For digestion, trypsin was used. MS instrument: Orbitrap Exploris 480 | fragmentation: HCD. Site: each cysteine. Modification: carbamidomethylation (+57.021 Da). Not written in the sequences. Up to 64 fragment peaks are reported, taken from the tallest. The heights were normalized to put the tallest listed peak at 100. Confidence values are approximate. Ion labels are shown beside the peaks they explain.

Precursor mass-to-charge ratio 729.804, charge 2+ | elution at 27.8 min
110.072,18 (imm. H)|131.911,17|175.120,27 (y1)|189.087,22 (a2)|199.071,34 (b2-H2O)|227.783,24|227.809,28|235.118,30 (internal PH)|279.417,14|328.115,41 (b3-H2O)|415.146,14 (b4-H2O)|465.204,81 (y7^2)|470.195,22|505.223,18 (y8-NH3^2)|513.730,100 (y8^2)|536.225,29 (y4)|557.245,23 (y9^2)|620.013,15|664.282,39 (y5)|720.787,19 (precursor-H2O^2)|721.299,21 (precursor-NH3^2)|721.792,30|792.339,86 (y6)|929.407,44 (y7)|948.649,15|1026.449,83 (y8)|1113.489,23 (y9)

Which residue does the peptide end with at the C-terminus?
Arginine [R].

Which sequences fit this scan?
DTESPHQQCSNR
ID confidence: 99%

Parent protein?
Ankyrin repeat and KH domain containing 1 (Ankhd1, E9PUR0), residues 868 to 879; it is shared, with other genes numbering 1.

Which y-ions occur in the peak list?
y1, y4, y5, y6, y7, y8 and y9.

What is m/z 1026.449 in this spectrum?
Peak m/z 1026.449 -> y8: the last 8 residues (PHQQCSNR), charge 1+.

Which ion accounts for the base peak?
m/z 513.730 is identified as y8^2, representing the last 8 residues (PHQQCSNR), charge 2+.